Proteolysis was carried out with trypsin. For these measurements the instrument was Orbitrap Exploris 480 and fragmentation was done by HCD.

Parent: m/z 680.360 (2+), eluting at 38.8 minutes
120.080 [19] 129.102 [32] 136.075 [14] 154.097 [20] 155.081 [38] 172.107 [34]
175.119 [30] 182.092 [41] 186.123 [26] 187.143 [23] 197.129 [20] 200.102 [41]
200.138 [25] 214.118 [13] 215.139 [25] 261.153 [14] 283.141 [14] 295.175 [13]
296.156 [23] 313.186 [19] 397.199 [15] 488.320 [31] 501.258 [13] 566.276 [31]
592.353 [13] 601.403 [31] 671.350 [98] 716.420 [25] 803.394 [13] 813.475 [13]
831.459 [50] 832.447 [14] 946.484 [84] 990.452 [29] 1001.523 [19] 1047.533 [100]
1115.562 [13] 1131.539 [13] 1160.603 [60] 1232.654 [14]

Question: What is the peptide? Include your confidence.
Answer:
1. QALTDDDITVIR - 0.99

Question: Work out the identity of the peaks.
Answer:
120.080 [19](?) 129.102 [32](?) 136.075 [14](?) 154.097 [20](?) 155.081 [38](?) 172.107 [34](a2)
175.119 [30](y1) 182.092 [41](b2-H2O) 186.123 [26](?) 187.143 [23](int(LT-CO)) 197.129 [20](int(LT-H2O)) 200.102 [41](b2)
200.138 [25](?) 214.118 [13](?) 215.139 [25](int(LT)) 261.153 [14](?) 283.141 [14](?) 295.175 [13](b3-H2O)
296.156 [23](b3-NH3) 313.186 [19](b3) 397.199 [15](?) 488.320 [31](y4) 501.258 [13](?) 566.276 [31](?)
592.353 [13](?) 601.403 [31](y5) 671.350 [98](precursor-H2O++) 716.420 [25](y6) 803.394 [13](?) 813.475 [13](?)
831.459 [50](y7) 832.447 [14](?) 946.484 [84](y8) 990.452 [29](?) 1001.523 [19](?) 1047.533 [100](y9)
1115.562 [13](?) 1131.539 [13](?) 1160.603 [60](y10) 1232.654 [14](?)

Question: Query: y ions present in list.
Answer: y1, y4, y5, y6, y7, y8, y9 and y10.